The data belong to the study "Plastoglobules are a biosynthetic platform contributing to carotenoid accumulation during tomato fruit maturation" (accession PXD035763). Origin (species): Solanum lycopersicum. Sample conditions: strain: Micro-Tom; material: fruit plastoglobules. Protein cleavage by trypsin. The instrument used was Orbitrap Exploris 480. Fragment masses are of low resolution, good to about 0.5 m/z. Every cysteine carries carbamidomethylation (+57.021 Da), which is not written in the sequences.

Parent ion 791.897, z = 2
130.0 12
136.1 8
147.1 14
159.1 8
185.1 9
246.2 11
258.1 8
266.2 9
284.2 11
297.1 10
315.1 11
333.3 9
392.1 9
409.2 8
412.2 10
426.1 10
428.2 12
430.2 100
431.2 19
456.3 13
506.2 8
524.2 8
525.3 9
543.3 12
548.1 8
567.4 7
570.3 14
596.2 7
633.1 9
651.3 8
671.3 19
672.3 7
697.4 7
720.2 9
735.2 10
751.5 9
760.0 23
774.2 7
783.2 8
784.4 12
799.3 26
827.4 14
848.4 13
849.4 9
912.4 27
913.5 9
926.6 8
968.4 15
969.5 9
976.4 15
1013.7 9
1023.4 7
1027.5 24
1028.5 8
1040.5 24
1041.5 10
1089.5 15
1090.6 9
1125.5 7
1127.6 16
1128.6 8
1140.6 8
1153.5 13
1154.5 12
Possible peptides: {"[Acetyl]-M[Oxidation]EHNTQIQIPSVK": "very strong, 99%"}
Modified residues: acetylation on the N-terminus and oxidation on M1
Elemental formula: C67H111N19O23S
Monoisotopic mass: 1581.7821 Da
Share of listed intensity explained: 50%
Bonds covered: 11 of 12
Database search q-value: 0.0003
Protein: NADP-dependent oxidoreductase domain-containing protein (A0A3Q7I7T0)
Residues: 1-13
Organism: Solanum lycopersicum
Observed mass: 1581.779 Da
Residues whose order the peaks leave open: T5-Q6
Identified fragments: y1 = 147.1, y2 = 246.2, y3 = 333.3, y4 = 430.2, y5 = 543.3, y7 = 784.4, y9 = 1013.7, y10 = 1127.6, y11++ = 633.1, y12++ = 697.4, b4 = 570.3, b6 = 799.3, b7 = 912.4, b8 = 1040.5, b9 = 1153.5, b8-NH3 = 1023.4, a3 = 428.2, a9 = 1125.5, b5 or y6 = 671.3, y4 isotope = 431.2, b7 isotope = 913.5, b8 isotope = 1041.5, y10 isotope = 1128.6, b9 isotope = 1154.5